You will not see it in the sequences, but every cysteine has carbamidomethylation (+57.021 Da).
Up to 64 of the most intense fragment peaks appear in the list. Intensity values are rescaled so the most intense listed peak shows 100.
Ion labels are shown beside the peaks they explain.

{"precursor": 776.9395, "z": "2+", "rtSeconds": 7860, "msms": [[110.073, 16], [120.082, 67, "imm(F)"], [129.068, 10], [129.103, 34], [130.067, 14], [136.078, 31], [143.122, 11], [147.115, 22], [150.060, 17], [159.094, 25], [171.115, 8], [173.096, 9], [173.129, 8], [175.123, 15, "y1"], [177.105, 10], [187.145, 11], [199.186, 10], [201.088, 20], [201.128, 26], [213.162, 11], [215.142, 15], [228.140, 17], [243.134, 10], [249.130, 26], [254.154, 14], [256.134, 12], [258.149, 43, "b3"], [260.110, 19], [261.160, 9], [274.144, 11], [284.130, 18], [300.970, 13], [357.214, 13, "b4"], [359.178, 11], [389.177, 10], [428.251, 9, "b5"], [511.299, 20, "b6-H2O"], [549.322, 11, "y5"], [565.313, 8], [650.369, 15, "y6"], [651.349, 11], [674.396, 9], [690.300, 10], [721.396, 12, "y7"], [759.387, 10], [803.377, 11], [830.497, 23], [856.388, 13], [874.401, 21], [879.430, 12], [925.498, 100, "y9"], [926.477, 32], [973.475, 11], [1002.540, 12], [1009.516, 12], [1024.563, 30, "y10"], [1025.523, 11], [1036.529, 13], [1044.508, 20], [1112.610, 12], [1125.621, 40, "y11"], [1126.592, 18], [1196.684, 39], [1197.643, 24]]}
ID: SGIVATVFGATGFLGR (0.99)
Theoretical neutral mass: 1551.8409 Da; Precursor error: +15.1 ppm; Share of listed intensity explained: 32%; Bond coverage: 9 of 15; Protein: NADH dehydrogenase [ubiquinone] 1 alpha subcomplex subunit 9, mitochondrial (NDUFA9, Q16795); Protein positions: 52-67; Precursor neutral mass: 1551.864 Da; Peptide ends: one end was not made by the enzyme; Stretches of unproven order: S1-I3, F8-G9, G12-G15

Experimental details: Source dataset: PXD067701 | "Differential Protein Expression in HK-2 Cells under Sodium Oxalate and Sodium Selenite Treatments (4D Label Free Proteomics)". The sample was taken from Homo sapiens. The protease used was trypsin. Instrument: Q Exactive, HCD.